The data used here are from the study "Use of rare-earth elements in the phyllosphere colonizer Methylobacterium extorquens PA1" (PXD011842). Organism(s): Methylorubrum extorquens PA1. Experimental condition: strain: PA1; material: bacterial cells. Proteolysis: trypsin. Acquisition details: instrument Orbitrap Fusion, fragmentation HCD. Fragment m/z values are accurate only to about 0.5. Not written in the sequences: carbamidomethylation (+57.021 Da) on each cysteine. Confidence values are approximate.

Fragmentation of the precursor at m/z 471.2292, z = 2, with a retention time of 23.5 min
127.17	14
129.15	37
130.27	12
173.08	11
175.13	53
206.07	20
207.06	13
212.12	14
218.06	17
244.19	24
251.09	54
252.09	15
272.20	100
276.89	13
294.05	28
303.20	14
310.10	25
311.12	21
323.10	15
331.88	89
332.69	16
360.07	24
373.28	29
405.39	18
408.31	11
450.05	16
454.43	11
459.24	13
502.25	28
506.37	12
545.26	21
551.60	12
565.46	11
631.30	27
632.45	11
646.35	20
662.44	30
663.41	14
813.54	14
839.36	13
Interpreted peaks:
- y(1) +R, 175.13
- y(2) +P, 272.20
- y(5) +PM(+15.99)D, 631.30
- b(2) +NP, 212.12
- b(4) +VP, 408.31
- y(5) M+1, 632.45
Matches:
1. NPVPM(+15.99)DPR: fairly confident, 95%
Mods: oxidation on M5; Elemental formula: C39H64N12O13S; Calculated monoisotopic mass: 940.4437 Da; Matched intensity: 23%; Protein's organism: Methylorubrum extorquens; Neutral mass: 940.444 Da; Residues whose order the peaks leave open: N1-P2, M5-D6